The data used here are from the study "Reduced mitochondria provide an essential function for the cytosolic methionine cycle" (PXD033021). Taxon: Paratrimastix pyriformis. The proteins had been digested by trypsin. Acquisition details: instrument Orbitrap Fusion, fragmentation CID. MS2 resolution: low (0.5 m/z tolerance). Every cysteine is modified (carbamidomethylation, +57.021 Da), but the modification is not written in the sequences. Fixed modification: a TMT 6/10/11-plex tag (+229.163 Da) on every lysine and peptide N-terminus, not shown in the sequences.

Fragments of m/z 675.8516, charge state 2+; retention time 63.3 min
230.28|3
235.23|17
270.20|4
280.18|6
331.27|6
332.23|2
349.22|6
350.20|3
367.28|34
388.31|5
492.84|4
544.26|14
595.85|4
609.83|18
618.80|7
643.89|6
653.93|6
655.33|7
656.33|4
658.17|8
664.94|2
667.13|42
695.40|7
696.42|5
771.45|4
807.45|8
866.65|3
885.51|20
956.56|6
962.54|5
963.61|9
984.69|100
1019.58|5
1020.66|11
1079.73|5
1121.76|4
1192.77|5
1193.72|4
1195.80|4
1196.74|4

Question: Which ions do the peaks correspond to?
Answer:
* 270.20 = y2+
* 349.22 = y3-H2O+
* 367.28 = y3+
* 544.26 = b4+
* 609.83 = b11++
* 667.13 = precursor-H2O++
* 771.45 = b7+
* 807.45 = y8+
* 885.51 = b8+
* 956.56 = a9+
* 984.69 = b9+

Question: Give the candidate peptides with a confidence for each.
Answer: GAADGGLNVPHN
Estimated confidence: 99%
Also possible: none in contention

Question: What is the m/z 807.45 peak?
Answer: It is y8+ at m/z 807.45: the last 8 residues (GGLNVPHN), charge 1+.